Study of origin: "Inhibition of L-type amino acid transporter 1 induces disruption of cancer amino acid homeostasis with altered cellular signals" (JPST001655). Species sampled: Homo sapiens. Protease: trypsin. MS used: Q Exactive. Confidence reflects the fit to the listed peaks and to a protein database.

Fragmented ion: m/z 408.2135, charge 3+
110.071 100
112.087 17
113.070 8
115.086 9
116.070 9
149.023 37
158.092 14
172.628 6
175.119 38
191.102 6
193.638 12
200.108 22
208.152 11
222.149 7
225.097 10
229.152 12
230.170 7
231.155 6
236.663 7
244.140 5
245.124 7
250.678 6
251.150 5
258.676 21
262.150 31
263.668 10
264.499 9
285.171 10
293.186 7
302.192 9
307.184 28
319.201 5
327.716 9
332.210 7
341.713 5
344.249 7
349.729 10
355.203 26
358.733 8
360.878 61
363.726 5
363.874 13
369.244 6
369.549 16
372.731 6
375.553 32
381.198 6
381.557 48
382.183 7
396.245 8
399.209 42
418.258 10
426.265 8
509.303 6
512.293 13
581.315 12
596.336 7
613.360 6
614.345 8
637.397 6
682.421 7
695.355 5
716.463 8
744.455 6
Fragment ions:
- immonium H, 110.071
- immonium R-NH3, 112.087
- y1-NH3, 158.092
- y1, 175.119
- y3-H2O^2+, 191.102
- b1^2+, 193.638
- y3^2+, 200.108
- b2^2+, 222.149
- internal HS, 225.097
- tag ion, 230.170
- y2-H2O, 244.140
- y2-NH3, 245.124
- internal LH, 251.150
- y2, 262.150
- b3-H2O^2+, 263.668
- b4-H3PO4^2+, 307.184
- b5-H3PO4^2+, 363.726
- prec-H3PO4^3+, 375.553
- y3-H2O, 381.198
- y3-NH3, 382.183
- y3, 399.209
- b2-NH3, 426.265
- y4, 512.293
- y5-H3PO4, 581.315
- b4-H3PO4, 613.360
Best candidate: [+229.1629]-RGTS[+79.9663]LHSR (70%) or [+229.1629]-RGT[+79.9663]SLHSR (30%)
These differ only in where the modification sits.
Protein match: Transmembrane and coiled-coil domains protein 1 (TMCC1, O94876)
Species: Homo sapiens